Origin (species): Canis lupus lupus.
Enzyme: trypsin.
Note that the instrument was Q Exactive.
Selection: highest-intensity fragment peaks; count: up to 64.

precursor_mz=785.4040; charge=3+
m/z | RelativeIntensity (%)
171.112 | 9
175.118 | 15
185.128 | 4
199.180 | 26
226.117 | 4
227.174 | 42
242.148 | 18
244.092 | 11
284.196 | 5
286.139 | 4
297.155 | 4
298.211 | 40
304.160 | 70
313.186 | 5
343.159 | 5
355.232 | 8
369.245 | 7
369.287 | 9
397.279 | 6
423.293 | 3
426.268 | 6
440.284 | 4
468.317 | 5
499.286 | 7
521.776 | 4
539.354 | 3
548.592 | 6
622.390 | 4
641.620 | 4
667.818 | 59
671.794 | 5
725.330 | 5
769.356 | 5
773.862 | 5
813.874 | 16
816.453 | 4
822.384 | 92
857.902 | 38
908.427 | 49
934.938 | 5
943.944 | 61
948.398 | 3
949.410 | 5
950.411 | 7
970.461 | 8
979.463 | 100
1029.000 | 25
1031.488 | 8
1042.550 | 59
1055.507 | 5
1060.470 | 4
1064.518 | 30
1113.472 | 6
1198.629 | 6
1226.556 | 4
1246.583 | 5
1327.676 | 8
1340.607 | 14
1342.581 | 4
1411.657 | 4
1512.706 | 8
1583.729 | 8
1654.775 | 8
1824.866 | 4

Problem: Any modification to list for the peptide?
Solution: No, none to report.

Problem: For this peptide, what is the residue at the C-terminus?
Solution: R, that is, arginine.

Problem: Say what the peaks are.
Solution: 979.463 y18²⁺, 822.384 y14²⁺, 304.160 y2, 943.944 y17²⁺, 667.818 y11²⁺, 908.427 y16²⁺, 227.174 b2, 298.211 b3, 857.902 y15²⁺, 1064.518 y20²⁺, 199.180 a2, 1029.000 y19²⁺, 242.148 int AVA, 813.874 y14-NH3²⁺, 175.118 y1, 369.287 a4, 171.112 int AV, 355.232 int LAVA, 970.461 y18-H2O²⁺, 397.279 b4, 773.862 y13²⁺, 934.938 y17-H2O²⁺, 725.330 y12²⁺, 284.196 int LAV, 1055.507 y20-H2O²⁺, 313.186 int AVAA, 468.317 b5, 622.390 b7-H2O, 185.128 int LA, 539.354 b6

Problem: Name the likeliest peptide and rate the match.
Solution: LLAVAATAPPDAPSREEVFDER - near certain, 99%

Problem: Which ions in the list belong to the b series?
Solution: b2, b3, b4, b5 and b6.

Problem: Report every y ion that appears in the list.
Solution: y1, y2, y11, y12, y13, y14, y15, y16, y17, y18, y19 and y20.